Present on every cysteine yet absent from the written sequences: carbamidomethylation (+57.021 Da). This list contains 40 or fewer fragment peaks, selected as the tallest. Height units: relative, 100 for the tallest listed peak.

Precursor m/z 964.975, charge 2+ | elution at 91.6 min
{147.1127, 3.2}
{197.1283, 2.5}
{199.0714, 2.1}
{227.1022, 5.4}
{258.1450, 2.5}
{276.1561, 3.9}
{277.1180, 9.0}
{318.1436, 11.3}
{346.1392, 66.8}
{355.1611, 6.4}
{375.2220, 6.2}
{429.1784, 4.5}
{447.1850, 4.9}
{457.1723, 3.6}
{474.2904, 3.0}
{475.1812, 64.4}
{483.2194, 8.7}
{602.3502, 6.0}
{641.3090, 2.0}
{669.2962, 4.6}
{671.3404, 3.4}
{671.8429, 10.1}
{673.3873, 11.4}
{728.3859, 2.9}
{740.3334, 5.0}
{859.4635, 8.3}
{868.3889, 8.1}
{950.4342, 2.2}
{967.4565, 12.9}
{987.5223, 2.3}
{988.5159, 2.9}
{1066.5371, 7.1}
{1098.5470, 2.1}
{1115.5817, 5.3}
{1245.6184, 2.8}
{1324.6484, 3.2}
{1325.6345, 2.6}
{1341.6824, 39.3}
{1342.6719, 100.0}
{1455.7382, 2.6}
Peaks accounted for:
y1 +K 147.1127
y2 +E 276.1561
y3 +V 375.2220
y4 +V 474.2904
y5 +Q 602.3502
y6 +A 673.3873
y7 +W 859.4635
y8 +Q 987.5223
y9 +Q 1115.5817
y11 +PE 1341.6824
y11++ 671.3404
b2 +TN(-nh3) 199.0714
b3 +F 346.1392
b4 +E 475.1812
y2-H2O 258.1450
y9-NH3 1098.5470
y11-NH3 1324.6484
b4-H2O 457.1723
a3 318.1436
a4 447.1850
internal PE 227.1022
internal FE 277.1180
internal PEQ 355.1611
internal PEQQ 483.2194
internal PEQQW 669.2962
internal PEQQWA 740.3334
Ranked matches: {"TN(-nh3)FEIPEQQWAQVVEK": 0.70, "other": 0.30}
Neutral mass: 1927.935 Da

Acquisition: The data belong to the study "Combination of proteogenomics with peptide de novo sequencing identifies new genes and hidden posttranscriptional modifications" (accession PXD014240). Taxon: Sordaria macrospora. The sample: strain: R19027 (wild type); genotype: wild type; genome: PRJNA391581; material: mycelium; time: 7 days; medium: BMM liquid medium; method: trypsin digestion, pH 8. Proteins were cut into peptides with trypsin.